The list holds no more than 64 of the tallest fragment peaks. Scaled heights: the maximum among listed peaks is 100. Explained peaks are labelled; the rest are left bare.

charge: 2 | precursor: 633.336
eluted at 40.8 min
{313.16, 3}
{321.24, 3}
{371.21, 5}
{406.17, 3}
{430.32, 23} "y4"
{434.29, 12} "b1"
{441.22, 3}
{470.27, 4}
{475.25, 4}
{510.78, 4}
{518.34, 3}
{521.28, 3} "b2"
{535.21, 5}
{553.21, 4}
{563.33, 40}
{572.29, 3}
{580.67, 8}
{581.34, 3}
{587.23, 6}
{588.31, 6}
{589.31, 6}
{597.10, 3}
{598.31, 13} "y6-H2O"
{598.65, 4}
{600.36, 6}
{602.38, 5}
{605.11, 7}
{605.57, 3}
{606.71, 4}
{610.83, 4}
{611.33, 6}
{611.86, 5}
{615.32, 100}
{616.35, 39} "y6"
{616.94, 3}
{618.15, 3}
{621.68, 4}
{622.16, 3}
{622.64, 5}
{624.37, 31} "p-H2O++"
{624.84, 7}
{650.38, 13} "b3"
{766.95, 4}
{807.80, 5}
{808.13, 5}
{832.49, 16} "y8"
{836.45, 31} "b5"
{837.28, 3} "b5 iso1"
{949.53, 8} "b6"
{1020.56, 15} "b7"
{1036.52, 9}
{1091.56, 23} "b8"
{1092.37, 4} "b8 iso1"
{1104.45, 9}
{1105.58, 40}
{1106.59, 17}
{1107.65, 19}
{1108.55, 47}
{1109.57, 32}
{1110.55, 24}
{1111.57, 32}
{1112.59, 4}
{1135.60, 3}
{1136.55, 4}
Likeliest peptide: (+304.21)-ESEGELAAR (confidence 99%)
Calculated monoisotopic mass: 1264.6584 Da | Explained intensity: 30% | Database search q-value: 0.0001 | Order not shown by the fragments: G4-E5

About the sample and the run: The sample was prepared from Streptomyces formicae. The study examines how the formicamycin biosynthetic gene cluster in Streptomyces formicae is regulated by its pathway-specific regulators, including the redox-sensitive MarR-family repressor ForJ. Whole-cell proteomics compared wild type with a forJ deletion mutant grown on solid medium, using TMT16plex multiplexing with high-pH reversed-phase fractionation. Sample conditions: material: whole-cell biomass; medium: SFM agar; time: 5 days growth. For digestion, trypsin was used. These are CID spectra acquired on Orbitrap Eclipse. Fragment tolerance: 0.5 m/z.